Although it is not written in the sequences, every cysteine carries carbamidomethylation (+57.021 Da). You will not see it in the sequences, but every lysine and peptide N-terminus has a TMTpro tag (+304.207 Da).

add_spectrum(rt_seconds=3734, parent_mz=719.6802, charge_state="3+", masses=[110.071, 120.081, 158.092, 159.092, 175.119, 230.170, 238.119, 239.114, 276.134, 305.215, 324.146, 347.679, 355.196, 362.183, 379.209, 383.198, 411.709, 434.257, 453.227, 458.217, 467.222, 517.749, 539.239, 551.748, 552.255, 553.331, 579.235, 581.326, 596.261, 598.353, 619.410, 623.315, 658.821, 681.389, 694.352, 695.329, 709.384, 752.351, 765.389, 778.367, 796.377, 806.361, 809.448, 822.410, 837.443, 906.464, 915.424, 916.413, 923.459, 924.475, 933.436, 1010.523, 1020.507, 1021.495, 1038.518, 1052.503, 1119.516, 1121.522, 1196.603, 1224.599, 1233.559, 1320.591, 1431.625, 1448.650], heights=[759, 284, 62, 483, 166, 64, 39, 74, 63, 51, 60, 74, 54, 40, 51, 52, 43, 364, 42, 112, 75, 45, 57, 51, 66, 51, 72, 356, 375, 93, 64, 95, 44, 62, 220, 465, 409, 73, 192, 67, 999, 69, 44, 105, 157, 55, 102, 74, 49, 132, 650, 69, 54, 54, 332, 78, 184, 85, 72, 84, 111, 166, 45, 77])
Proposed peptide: EFQQSNWHTVGCGFR (confidence 0.99)
PTMs: only the fixed ones
Molecular formula: C89[13C]7H138N26[15N]2O27S
Precursor error: +0.2 ppm
Bond coverage: 13 of 14
Protein match: Methionine adenosyltransferase 2 subunit beta (Mat2b, Q99LB6)
Protein's organism: Mus musculus
Order not fixed by the main ion series: G13-F14
Peaks accounted for: y1 175.119, y3 379.209, y4 539.239, y5 596.261, y6 695.329, y7 796.377, y8 933.436, y8^2+ 467.222, y9 1119.516, y10 1233.559, y11 1320.591, y12 1448.650, b1 434.257, b2 581.326, b3 709.384, b4 837.443, b5 924.475, b6 1038.518, b7 1224.599, y1-NH3 158.092, y3-NH3 362.183, y5-NH3 579.235, y7-H2O 778.367, y8-H2O 915.424, y8-NH3 916.413, y8-H2O^2+ 458.217, y9-NH3^2+ 551.748, y12-NH3 1431.625, b5-H2O 906.464, b6-H2O 1020.507, b6-NH3 1021.495, a2 553.331, a3 681.389, a4 809.448, a6 1010.523, a7 1196.603, int HT 239.114, int FQ 276.134, int WH 324.146, imm. H 110.071, imm. F 120.081, imm. W 159.092, whole tag 305.215, y9-NH3^2+ isotope 552.255

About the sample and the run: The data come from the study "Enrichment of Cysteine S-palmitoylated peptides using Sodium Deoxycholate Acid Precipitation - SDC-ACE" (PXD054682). The study's record names Acyrthosiphon pisum and Mus musculus. Experimental condition: material: tissue membrane protein fraction (pooled TMT mix of six tissues); tmt channels: kidney, heart, brain, liver, brown adipose tissue, white adipose tissue (2 replicates each), tissue mixture; extract: SDC-ACE enriched de-palmitoylated peptides; method: TMTpro labelling, high pH RP fractionation, Orbitrap Exploris 480, HCD; fraction: high pH fraction 05. Protease: trypsin. The data were collected using HCD fragmentation.